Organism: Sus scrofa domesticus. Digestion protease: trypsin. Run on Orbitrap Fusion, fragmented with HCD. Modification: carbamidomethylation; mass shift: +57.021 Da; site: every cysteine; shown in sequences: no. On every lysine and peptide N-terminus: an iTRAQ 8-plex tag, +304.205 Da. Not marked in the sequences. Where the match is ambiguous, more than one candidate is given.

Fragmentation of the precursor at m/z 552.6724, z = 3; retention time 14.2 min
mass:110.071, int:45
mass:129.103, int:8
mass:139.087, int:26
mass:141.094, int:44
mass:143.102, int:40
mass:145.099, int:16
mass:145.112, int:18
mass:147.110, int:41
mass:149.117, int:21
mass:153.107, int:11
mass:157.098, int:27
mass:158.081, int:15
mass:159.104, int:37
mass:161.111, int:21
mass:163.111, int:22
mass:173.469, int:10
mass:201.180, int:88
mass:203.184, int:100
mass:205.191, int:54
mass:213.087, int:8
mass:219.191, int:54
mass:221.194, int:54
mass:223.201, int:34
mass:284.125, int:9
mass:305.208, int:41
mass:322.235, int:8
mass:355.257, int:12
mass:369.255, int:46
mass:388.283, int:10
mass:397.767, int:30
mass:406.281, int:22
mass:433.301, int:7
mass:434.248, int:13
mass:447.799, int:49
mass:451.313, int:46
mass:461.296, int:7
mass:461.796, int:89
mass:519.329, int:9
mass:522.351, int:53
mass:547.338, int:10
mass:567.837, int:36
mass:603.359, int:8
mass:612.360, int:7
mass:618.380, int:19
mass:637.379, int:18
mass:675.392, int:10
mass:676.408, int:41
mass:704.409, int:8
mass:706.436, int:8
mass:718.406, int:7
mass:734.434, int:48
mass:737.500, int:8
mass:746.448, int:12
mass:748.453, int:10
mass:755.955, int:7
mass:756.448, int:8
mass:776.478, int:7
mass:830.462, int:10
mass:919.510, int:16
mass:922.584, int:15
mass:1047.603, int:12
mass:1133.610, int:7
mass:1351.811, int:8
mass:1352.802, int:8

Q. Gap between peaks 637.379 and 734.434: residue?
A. gap=97.055; residue=proline (P); residue mass=97.053

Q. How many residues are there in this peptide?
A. 7 residues long.

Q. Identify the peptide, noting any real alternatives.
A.
1) KGQPDAK [99%]

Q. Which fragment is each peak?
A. y1 (451.313); y2 (522.351); y3 (637.379); y4 (734.434); y6 (919.510); b1 (737.500); b1 2+ (369.255); b2 2+ (397.767); b3 (922.584); b3 2+ (461.796); b5 2+ (567.837); b6 2+ (603.359); y1-H2O (433.301); whole tag (305.208)